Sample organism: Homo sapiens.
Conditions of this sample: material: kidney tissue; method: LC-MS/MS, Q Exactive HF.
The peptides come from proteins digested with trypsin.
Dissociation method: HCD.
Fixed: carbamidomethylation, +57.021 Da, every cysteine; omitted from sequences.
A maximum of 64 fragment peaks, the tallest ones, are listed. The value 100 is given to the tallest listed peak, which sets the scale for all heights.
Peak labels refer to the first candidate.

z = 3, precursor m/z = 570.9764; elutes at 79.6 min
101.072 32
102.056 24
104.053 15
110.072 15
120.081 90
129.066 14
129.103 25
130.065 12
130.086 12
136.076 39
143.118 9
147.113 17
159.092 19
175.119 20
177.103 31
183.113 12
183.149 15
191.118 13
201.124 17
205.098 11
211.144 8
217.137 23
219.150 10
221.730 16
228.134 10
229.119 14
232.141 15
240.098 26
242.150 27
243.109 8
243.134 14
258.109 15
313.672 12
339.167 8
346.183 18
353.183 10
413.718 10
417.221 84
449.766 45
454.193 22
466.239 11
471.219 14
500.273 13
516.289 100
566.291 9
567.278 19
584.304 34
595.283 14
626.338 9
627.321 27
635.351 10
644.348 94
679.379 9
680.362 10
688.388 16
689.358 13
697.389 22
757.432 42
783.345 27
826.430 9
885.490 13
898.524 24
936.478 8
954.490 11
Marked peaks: 175.119 is y1 +R | 232.141 is y2 +G | 346.183 is y3 +N | 417.221 is y4 +A | 516.289 is y5 +V | 644.348 is y6 +Q | 757.432 is y7 +L | 885.490 is y8 +Q | 243.109 is b2 +QN | 471.219 is b4 +LD | 584.304 is b5 +L | 697.389 is b6 +L | 826.430 is b7 +E | 954.490 is b8 +Q | 627.321 is y6-NH3 | 339.167 is b3-NH3 | 454.193 is b4-NH3 | 566.291 is b5-H2O | 567.278 is b5-NH3 | 679.379 is b6-H2O | 680.362 is b6-NH3 | 936.478 is b8-H2O | 101.072 is a1 | 201.124 is int LD-CO | 228.134 is int NL | 229.119 is int LD | 240.098 is int EQ-H2O | 242.150 is int QL | 243.134 is int LE | 258.109 is int EQ | 102.056 is immonium E
Peptide candidates: {"QNLDLLEQLQVANGR": "secure, 99%"}
Formula: C72H123N23O25
Precursor mass error: +0.8 ppm
Cleavages seen: 12 of 14
Stretches of unproven order: Q1-N2, L3-D4